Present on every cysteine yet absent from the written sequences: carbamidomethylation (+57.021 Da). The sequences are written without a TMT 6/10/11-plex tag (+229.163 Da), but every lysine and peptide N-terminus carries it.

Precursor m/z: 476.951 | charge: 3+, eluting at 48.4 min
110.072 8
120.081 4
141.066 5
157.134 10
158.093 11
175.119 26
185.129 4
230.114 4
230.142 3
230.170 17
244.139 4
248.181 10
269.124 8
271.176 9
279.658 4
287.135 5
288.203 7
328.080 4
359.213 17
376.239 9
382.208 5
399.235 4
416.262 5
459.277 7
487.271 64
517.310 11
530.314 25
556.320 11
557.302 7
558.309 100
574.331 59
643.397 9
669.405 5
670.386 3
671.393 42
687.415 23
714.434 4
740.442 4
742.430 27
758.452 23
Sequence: EQALALGTQLR
Match confidence: very high
Molecular formula: C59[13C]4H110N17[15N]O19
Bonds covered: 10 of 10
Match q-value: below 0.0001
Precursor neutral mass: 1427.831 Da
What each peak is:
b3: 558.309
b2: 487.271
y5: 574.331
b4: 671.393
b5: 742.430
y1: 175.119
a3: 530.314
y7: 758.452
y6: 687.415
tag ion: 230.170
b1: 359.213
y1-NH3: 158.093
y5-H2O: 556.320
y4: 517.310
AL-CO internal: 157.134
a4: 643.397
y2-NH3: 271.176
GTQ-H2O internal: 269.124
a2: 459.277
y5-NH3: 557.302
y2: 288.203
GTQ internal: 287.135
y3: 416.262
y6-H2O: 669.405
y7-H2O: 740.442
AL internal: 185.129
y3-NH3: 399.235
a5: 714.434
TQ internal: 230.114
y6-NH3: 670.386

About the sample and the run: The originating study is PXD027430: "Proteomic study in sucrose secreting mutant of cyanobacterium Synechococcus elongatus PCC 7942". The sample derives from Synechococcus elongatus PCC 7942 = FACHB-805. Sample details: strain: PCC 7942. Cleavage enzyme: trypsin. The spectra were recorded on Q Exactive HF.